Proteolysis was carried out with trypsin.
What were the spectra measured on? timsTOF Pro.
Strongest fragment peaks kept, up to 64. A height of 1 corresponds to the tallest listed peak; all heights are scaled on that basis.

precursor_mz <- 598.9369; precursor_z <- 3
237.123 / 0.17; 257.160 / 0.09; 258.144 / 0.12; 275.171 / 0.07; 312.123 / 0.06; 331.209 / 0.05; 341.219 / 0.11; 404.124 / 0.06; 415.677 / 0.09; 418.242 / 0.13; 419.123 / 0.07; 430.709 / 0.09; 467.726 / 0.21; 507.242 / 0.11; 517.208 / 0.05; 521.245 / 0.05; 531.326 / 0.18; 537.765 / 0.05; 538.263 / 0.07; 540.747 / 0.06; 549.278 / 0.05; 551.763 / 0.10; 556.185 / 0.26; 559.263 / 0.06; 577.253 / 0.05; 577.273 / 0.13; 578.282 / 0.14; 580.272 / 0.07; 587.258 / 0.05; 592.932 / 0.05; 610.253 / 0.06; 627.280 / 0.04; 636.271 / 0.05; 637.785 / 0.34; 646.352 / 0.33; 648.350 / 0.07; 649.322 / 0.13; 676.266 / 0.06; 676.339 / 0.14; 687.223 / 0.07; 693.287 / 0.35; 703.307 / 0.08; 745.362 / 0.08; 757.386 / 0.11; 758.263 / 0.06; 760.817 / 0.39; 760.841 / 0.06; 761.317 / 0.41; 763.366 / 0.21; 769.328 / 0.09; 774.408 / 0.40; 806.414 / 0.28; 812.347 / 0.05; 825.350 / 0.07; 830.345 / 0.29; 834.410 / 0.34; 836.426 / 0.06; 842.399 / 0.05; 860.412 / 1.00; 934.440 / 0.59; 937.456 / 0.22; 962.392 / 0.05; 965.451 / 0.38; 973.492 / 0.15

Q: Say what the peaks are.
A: 275.171 (y(2) +QK), 521.245 (y(4) +MD), 636.271 (y(5) +D), 693.287 (y(6) +G), 830.345 (y(7) +H), 415.677 (y(7)^2), 577.273 (b(5)), 676.339 (b(6) +V), 763.366 (b(7) +S), 834.410 (b(8) +A), 965.451 (b(9) +M), 551.763 (b(10)^2 +H), 580.272 (b(11)^2 +G), 637.785 (b(12)^2 +D), 703.307 (b(13)^2 +M), 760.817 (b(14)^2 +D), 257.160 (y(2)-H2O), 258.144 (y(2)-NH3), 676.266 (y(6)-NH3), 812.347 (y(7)-H2O), 559.263 (b(5)-H2O), 745.362 (b(7)-H2O), 549.278 (a(5)), 648.350 (a(6)), 806.414 (a(8)), 937.456 (a(9)), 592.932 (prec-H2O^3), 419.123 (internal GDMD), 761.317 (b(14)^2 13C)

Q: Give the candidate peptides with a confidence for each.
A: GRDFTVSAMHGDMDQK - near certain

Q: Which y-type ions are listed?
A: y2, y4, y5, y6 and y7.

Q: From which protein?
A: RNA helicase (EDS130_LOCUS23447, A0A814TYV4, Adineta ricciae), residues 322 to 337; the same sequence is also encoded elsewhere (other genes: 10).

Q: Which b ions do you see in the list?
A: b5, b6, b7, b8, b9, b10, b11, b12, b13 and b14.

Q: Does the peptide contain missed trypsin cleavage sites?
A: 1; cleavage was missed after R2.